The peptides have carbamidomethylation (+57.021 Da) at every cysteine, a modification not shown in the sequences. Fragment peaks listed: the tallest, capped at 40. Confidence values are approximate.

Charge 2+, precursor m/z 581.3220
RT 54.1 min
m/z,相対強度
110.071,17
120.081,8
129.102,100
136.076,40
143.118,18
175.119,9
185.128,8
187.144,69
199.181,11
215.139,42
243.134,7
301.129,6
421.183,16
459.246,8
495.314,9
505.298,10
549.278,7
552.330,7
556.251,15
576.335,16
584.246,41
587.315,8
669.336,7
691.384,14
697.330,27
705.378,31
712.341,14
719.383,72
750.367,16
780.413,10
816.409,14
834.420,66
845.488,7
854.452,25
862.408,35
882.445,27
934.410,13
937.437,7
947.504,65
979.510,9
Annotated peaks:
505.298 y5
576.335 y6 +A
705.378 y7 +E
834.420 y8 +E
947.504 y9 +I
215.139 b2 +TL
129.102 y1-18
816.409 y8-18
187.144 a2
Putative peptide: TLIEEASGITK
Conf.: firm, 99%
Calculated mass: 1160.6289 Da
Intensity explained: 44%
Precursor neutral mass: 1160.629 Da
Order taken from the database: T1-L2, S7-K11

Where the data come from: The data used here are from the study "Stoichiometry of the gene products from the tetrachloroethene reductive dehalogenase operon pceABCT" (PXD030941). The peptides result from digestion with trypsin. Acquisition was done on Orbitrap Exploris 480.